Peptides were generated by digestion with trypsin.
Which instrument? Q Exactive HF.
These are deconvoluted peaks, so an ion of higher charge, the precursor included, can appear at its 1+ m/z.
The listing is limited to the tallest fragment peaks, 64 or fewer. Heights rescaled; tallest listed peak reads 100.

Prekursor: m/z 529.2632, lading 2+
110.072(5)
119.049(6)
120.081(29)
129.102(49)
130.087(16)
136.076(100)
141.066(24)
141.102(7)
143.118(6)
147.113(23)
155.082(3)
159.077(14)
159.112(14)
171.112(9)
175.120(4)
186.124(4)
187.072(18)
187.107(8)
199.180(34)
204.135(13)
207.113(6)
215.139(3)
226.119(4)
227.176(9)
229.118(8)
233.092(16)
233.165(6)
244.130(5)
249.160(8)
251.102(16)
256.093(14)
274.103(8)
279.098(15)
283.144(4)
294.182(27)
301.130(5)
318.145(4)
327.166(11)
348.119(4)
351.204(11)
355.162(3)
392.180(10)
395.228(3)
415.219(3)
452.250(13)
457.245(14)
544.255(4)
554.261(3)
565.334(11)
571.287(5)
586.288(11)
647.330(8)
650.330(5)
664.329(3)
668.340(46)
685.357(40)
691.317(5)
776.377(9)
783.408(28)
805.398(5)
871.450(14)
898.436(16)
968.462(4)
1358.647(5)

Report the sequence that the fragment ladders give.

The 2+ precursor at m/z 529.2632 corresponds to a neutral mass of 1056.512 Da.

The y series goes from the C-terminus, and its starting value is water plus a proton (19.018):
y1 147.113: +128.095 = K
y2 294.182: +147.069 = F
y3 457.245: +163.063 = Y
y4 586.288: +129.043 = E
y5 685.357: +99.069 = V
y? 871.450: +186.093 = possibly W, or S + V
The gap from the last y ion to the whole peptide (MH+) is 186.07, which corresponds to possibly W, or A + D, or E + G

Starting from a proton (1.007), the b series reads from the N-terminus:
b? 187.072: +186.065 = possibly W, or A + D, or E + G
b? 274.103: +87.031 = S

Across the two ladders, b 274.103 to the complement of y 685.357: 99.07 = V

Combined: <186.065>SVVEYFK. These steps give only the mass of each gap.

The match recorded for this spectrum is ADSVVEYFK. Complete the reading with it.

AD weighs 186.064, for the gap of 186.065.
Whole peptide: calculated 1056.513 Da, measured 1056.512.

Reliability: very high, 99%
Assigned peaks: 147.113 y1 | 294.182 y2 | 457.245 y3 | 586.288 y4 | 685.357 y5 | 871.450 y7 | 187.072 b2 | 274.103 b3 | 129.102 y1-H2O | 130.087 y1-NH3 | 256.093 b3-H2O | 355.162 b4-H2O | 159.077 a2 | 159.112 int SV-CO | 187.107 int SV | 229.118 int VE | 392.180 int VEY | 415.219 int SVVE | 120.081 immonium F | 136.076 immonium Y